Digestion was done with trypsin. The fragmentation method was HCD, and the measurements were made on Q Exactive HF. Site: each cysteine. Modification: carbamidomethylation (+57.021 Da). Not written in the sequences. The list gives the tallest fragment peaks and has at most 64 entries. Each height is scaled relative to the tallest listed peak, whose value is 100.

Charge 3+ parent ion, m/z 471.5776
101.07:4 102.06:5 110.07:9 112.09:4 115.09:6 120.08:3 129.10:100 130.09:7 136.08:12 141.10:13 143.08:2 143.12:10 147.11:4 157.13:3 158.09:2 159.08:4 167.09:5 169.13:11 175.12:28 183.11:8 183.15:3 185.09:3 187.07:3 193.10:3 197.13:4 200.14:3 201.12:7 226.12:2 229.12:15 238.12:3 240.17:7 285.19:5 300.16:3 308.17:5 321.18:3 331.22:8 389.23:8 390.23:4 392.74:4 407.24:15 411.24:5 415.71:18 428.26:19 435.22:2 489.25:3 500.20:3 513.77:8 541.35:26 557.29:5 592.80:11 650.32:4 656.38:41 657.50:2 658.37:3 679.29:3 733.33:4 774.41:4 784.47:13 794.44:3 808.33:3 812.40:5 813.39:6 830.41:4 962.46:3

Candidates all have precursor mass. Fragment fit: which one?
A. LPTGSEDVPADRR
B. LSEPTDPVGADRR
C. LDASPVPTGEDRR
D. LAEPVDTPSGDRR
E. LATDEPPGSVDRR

Best fit: C
Matched b and y ions stand at 3 for A, 4 for B, 10 for C, 3 for D and 3 for E.

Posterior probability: 99%
What each peak is:
- E immonium, 102.06
- R-NH3 immonium, 112.09
- y1-NH3, 158.09
- y1, 175.12
- a2, 201.12
- b2, 229.12
- b3, 300.16
- y2, 331.22
- y7²⁺, 415.71
- int(PTGED), 500.20
- y9²⁺, 513.77
- y10²⁺, 557.29
- y11²⁺, 592.80
- y12²⁺, 650.32
- y7-H2O, 812.40
- y7-NH3, 813.39
- y7, 830.41